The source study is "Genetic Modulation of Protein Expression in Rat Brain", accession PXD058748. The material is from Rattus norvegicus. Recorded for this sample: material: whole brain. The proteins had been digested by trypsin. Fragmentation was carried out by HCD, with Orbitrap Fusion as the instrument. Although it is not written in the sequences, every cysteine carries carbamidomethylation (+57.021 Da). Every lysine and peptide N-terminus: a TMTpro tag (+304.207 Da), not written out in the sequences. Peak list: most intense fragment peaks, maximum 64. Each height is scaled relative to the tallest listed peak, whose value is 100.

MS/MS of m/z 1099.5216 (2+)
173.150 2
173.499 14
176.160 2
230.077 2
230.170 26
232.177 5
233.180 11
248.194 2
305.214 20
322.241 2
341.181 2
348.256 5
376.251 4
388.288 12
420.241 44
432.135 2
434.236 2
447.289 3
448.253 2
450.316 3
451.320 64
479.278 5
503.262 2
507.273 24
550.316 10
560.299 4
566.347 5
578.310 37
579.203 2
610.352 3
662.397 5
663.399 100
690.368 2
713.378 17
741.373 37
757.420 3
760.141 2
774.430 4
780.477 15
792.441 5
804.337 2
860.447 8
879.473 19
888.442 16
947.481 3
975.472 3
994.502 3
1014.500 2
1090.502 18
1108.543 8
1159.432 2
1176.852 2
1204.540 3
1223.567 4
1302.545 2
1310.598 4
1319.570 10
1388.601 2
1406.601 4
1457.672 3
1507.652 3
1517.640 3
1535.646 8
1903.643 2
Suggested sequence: DSAYFSDNDSEPDK 99%
Modified residues: only the fixed ones
Elemental formula: C82[13C]14H142N18[15N]4O36
Calculated mass: 2197.0308 Da
Bonds covered: 13 of 13
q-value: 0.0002
Fragment ions: 663.399 [y3]; 451.320 [y1]; 420.241 [b1]; 578.310 [b3]; 741.373 [b4]; 507.273 [b2]; 305.214 [tag ion]; 879.473 [y5]; 1090.502 [b7]; 713.378 [a4]; 888.442 [b5]; 1319.570 [b9]; 550.316 [a3]; 1535.646 [b11]; 860.447 [a5]; 1108.543 [y7]; 792.441 [y4]; 566.347 [y2]; 479.278 [a2]; 774.430 [y4-H2O]; 1406.601 [b10]; 1310.598 [y9]; 1223.567 [y8]; 560.299 [b3-H2O]; 947.481 [a6]; 994.502 [y6]; 1517.640 [b11-H2O]; 975.472 [b6]; 1457.672 [y10]; 1204.540 [b8]; 1507.652 [a11]; 1388.601 [b10-H2O]; 432.135 [internal-SDND]; 230.077 [internal-DN]; 1302.545 [b9-NH3]